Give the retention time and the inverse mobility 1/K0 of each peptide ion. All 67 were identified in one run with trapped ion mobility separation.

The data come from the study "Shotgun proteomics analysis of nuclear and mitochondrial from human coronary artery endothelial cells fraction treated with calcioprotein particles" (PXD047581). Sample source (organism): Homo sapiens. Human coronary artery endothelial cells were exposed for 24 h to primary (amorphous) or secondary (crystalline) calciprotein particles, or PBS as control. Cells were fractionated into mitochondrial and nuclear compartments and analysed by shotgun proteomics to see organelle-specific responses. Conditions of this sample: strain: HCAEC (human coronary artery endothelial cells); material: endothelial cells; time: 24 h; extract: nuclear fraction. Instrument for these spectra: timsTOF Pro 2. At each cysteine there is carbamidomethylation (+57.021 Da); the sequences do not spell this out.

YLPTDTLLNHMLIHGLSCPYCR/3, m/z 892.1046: 45.6 min, 1/K0 1.004
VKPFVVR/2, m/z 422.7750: 11.8 min, 1/K0 0.783
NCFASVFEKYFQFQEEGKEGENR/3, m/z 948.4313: 43.2 min, 1/K0 1.087
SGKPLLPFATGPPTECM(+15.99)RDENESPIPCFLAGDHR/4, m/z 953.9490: 41.7 min, 1/K0 1.115
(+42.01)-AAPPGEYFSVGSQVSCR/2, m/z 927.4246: 37.5 min, 1/K0 1.184
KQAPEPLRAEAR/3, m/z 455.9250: 7.8 min, 1/K0 0.805
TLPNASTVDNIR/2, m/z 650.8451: 20.7 min, 1/K0 0.947
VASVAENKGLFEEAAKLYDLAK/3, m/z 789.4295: 42.9 min, 1/K0 1.059
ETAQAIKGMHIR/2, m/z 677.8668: 11.3 min, 1/K0 0.997
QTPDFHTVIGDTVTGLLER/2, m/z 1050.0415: 47.8 min, 1/K0 1.211
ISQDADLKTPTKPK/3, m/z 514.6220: 9.4 min, 1/K0 0.828
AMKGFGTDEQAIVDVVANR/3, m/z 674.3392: 36.1 min, 1/K0 0.869
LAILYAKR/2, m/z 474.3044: 15.7 min, 1/K0 0.858
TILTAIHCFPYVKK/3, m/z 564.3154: 30.1 min, 1/K0 0.847
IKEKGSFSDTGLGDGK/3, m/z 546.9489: 10.3 min, 1/K0 0.806
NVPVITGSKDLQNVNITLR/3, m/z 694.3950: 35.1 min, 1/K0 0.956
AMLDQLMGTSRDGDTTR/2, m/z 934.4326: 27.4 min, 1/K0 1.146
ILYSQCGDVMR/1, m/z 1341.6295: 20.1 min, 1/K0 1.542
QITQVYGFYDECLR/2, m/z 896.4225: 36.0 min, 1/K0 1.073
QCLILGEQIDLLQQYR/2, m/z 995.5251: 46.9 min, 1/K0 1.188
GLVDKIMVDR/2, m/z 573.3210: 24.6 min, 1/K0 0.903
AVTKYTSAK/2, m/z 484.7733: 6.9 min, 1/K0 0.815
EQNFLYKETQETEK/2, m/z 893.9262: 16.0 min, 1/K0 1.077
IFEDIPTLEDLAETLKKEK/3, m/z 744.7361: 48.2 min, 1/K0 0.933
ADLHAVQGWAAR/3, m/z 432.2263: 19.0 min, 1/K0 0.741
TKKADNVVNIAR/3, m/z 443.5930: 8.6 min, 1/K0 0.778
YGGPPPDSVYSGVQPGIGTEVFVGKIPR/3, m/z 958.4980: 41.9 min, 1/K0 1.099
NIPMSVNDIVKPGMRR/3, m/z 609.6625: 26.7 min, 1/K0 0.849
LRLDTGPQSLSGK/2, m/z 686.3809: 17.6 min, 1/K0 0.969
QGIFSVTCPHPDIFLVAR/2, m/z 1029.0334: 44.5 min, 1/K0 1.200
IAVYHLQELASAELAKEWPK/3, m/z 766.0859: 42.4 min, 1/K0 1.003
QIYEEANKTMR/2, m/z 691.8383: 10.3 min, 1/K0 0.987
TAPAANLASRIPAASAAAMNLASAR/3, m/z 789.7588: 38.8 min, 1/K0 1.074
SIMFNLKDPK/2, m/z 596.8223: 22.7 min, 1/K0 0.959
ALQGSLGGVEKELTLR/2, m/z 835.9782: 32.8 min, 1/K0 1.137
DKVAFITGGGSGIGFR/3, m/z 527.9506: 31.9 min, 1/K0 0.762
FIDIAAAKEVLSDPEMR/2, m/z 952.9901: 42.0 min, 1/K0 1.224
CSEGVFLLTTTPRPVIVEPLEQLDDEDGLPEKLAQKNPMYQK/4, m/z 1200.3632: 49.2 min, 1/K0 1.236
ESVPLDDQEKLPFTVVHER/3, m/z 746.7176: 31.9 min, 1/K0 0.991
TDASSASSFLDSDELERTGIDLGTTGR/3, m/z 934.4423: 41.9 min, 1/K0 1.004
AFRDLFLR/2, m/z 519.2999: 27.9 min, 1/K0 0.878
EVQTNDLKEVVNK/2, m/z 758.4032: 15.6 min, 1/K0 1.038
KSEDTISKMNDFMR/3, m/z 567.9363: 19.6 min, 1/K0 0.819
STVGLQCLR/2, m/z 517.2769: 18.8 min, 1/K0 0.856
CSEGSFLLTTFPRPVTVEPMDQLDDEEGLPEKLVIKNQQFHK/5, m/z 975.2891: 46.8 min, 1/K0 1.103
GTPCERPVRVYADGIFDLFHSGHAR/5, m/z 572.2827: 36.4 min, 1/K0 0.840
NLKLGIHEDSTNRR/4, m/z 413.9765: 9.3 min, 1/K0 0.764
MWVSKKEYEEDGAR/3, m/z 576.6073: 10.9 min, 1/K0 0.856
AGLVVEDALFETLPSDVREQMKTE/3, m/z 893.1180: 48.4 min, 1/K0 0.983
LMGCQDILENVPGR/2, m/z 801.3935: 33.0 min, 1/K0 1.039
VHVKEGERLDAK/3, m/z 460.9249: 7.4 min, 1/K0 0.769
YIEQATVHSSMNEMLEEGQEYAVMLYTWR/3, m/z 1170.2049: 51.6 min, 1/K0 1.104
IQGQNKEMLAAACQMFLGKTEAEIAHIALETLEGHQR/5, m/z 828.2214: 51.8 min, 1/K0 1.012
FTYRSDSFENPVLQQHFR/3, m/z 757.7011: 29.4 min, 1/K0 0.942
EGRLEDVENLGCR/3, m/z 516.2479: 18.4 min, 1/K0 0.805
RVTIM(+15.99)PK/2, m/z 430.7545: 7.5 min, 1/K0 0.798
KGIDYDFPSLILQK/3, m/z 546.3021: 41.4 min, 1/K0 0.836
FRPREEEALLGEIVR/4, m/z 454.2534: 31.1 min, 1/K0 0.755
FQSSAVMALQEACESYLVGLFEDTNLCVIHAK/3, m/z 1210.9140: 54.0 min, 1/K0 1.325
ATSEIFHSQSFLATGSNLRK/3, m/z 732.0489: 25.9 min, 1/K0 0.992
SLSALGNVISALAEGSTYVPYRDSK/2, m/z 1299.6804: 50.5 min, 1/K0 1.434
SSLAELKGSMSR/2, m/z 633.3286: 14.4 min, 1/K0 0.952
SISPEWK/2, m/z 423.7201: 15.1 min, 1/K0 0.755
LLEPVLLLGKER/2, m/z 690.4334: 37.9 min, 1/K0 1.063
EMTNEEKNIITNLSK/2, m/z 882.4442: 25.0 min, 1/K0 1.126
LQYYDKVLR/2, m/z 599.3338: 17.9 min, 1/K0 0.929
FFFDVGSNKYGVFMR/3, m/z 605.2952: 44.0 min, 1/K0 0.851